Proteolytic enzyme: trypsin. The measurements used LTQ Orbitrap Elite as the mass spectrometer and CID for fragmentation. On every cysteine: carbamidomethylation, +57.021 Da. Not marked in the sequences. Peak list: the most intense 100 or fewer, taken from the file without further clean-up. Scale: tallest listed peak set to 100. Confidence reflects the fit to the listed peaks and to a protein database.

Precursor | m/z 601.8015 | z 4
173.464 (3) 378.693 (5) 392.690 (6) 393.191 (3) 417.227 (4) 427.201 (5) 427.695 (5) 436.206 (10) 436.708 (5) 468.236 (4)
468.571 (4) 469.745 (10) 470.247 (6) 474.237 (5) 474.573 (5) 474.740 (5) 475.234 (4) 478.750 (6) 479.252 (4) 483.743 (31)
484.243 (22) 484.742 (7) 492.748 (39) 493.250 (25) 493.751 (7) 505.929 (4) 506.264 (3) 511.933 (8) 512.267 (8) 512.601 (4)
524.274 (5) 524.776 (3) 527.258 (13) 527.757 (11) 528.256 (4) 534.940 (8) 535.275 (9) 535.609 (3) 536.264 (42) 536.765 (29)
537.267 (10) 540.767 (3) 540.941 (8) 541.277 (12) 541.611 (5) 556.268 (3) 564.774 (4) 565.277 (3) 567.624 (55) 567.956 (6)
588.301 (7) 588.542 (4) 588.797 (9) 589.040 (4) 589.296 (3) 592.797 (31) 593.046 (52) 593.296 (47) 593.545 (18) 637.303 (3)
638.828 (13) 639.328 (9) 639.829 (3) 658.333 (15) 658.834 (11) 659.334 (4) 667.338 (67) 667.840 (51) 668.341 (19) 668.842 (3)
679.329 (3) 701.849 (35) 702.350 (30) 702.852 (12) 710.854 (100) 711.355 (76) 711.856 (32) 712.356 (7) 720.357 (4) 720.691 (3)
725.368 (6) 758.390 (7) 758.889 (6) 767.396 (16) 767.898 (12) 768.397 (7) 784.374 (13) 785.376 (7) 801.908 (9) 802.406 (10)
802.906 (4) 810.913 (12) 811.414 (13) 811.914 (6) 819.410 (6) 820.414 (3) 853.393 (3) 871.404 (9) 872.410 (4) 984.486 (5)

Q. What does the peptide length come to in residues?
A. The peptide has 23 residues.

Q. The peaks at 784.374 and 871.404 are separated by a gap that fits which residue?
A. A difference of 87.030 is observed; it matches serine (S), residue mass 87.032.

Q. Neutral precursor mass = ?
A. By the relation M = (m/z − 1.00728) × 4, M is 2403.177 Da.

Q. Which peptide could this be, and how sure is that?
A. NLHQSGFSLSGTQVDEGVRSASK (99%)

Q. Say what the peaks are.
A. y_8++ 417.227 | y_10++ 524.274 | y_11++ 588.301 | y_12++ 638.828 | y_13++ 667.338 | y_14++ 710.854 | y_14+++ 474.237 | y_15++ 767.396 | y_15+++ 511.933 | y_16++ 810.913 | y_16+++ 540.941 | b_6 637.303 | b_7 784.374 | b_7++ 392.690 | b_8 871.404 | b_8++ 436.206 | b_9 984.486 | b_9++ 492.748 | b_10++ 536.264 | b_11++ 564.774 | b_13++ 679.329 | y_13-H2O++ 658.333 | y_14-H2O++ 701.849 | y_15-H2O++ 758.390 | y_16-H2O++ 801.908 | y_16-NH3++ 802.406 | b_8-H2O 853.393 | b_8-H2O++ 427.201 | b_8-NH3++ 427.695 | b_9-H2O++ 483.743 | b_10-H2O++ 527.258 | b_7++ M+1 393.191 | b_8++ M+1 436.708 | y_14+++ M+1 474.573 | b_9-H2O++ M+1 484.243 | b_9-H2O++ M+2 484.742 | b_9++ M+1 493.250 | b_9++ M+2 493.751 | y_15+++ M+1 512.267 | y_15+++ M+2 512.601 | y_10++ M+1 524.776 | b_10-H2O++ M+1 527.757 | b_10-H2O++ M+2 528.256 | b_10++ M+1 536.765 | b_10++ M+2 537.267 | y_16+++ M+1 541.277 | y_16+++ M+2 541.611 | b_11++ M+1 565.277 | y_12++ M+1 639.328 | y_12++ M+2 639.829 | y_13-H2O++ M+1 658.834 | y_13-H2O++ M+2 659.334 | y_13++ M+1 667.840 | y_13++ M+2 668.341 | y_13++ M+3 668.842 | y_14-H2O++ M+1 702.350 | y_14-H2O++ M+2 702.852 | y_14++ M+1 711.355 | y_14++ M+2 711.856 | y_14++ M+3 712.356 | y_15-H2O++ M+1 758.889 | y_15++ M+1 767.898 | y_15++ M+2 768.397 | b_7 M+1 785.376 | y_16-NH3++ M+1 802.906 | y_16++ M+1 811.414 | y_16++ M+2 811.914 | b_8 M+1 872.410

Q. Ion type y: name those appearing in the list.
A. y8, y10, y11, y12, y13, y14, y15 and y16.